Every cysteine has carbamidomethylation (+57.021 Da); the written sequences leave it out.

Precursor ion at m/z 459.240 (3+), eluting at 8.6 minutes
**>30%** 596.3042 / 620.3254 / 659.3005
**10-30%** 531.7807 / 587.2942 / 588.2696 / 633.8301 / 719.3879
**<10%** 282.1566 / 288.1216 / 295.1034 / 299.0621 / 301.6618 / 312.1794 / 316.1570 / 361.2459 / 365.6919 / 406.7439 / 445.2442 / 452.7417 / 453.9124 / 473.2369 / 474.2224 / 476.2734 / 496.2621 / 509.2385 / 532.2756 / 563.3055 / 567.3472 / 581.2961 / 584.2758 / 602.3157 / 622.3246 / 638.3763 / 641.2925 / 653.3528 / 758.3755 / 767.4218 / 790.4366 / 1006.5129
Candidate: ALEASHEAGVVHR (0.99)
Explained intensity: 25% | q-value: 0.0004 | Protein: Serine/threonine protein kinase (MXAN_1896, Q1DB32) | Species: Myxococcus xanthus | Precursor neutral mass: 1374.698 Da | Order not shown by the fragments: A1-L2, G9-V11, H12-R13
Peak assignments: EAS internal (288.1216), y2 (312.1794), y8++ (452.7417), y9++ (496.2621), y10++ (531.7807), y5 (567.3472), y11-H2O++ (587.2942), y11++ (596.3042), y6 (638.3763), y7 (767.4218)

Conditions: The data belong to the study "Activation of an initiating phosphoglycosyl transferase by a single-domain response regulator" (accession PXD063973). The sample material stems from Myxococcus xanthus DK 1622. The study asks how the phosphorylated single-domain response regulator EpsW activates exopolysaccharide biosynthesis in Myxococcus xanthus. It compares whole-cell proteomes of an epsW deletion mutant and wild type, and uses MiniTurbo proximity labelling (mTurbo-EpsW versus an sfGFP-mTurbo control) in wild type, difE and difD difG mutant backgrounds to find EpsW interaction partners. Sample conditions: strain: DK1622 background; material: cells. The proteins were cleaved with trypsin. Fragmentation was carried out by HCD, with Orbitrap Exploris 480 as the instrument.